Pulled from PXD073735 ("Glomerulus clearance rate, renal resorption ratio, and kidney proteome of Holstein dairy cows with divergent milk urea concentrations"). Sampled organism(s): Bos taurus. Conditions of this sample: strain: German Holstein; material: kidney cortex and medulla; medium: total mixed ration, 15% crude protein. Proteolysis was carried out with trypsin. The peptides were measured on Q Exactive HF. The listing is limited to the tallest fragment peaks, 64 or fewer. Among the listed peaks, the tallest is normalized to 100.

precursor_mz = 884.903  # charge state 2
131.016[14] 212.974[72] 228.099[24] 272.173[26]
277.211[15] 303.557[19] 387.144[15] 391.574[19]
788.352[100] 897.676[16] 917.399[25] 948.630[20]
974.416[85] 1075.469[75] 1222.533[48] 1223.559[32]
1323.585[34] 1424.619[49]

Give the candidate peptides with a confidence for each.
ASSVTTFTGEPNMC[+71.0371]PR
How sure: 99%

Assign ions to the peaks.
228.099: b3-H2O+
272.173: y2+
788.352: y6+
917.399: y7+
974.416: y8+
1075.469: y9+
1222.533: y10+
1323.585: b13+
1424.619: y12+

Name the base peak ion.
m/z: 788.352 | Ion: y6+ | Description: the last 6 residues (PNMCPR), charge 1+

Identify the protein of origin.
Cysteine-rich protein 2 (CRIP2, Q0VFX8), residues 113 to 128.